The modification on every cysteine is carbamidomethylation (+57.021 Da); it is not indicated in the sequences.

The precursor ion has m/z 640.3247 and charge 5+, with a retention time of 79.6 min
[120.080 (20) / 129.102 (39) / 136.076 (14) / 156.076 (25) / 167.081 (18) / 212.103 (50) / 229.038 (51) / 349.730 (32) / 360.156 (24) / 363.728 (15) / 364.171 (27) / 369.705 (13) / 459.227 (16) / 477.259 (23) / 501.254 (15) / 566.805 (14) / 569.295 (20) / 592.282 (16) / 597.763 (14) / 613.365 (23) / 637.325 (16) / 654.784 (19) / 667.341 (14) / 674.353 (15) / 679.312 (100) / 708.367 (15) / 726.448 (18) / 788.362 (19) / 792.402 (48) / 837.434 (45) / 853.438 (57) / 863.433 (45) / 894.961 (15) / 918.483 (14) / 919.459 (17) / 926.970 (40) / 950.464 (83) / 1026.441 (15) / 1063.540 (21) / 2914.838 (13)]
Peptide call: none found

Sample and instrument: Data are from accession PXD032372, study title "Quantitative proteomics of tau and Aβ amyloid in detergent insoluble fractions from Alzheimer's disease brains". Sample species: Homo sapiens. Sample details: material: frontal cortex; clinical group: Alzheimer's disease. The proteins had been digested by Lys-N. Precursors were fragmented using HCD; instrument: Orbitrap Eclipse.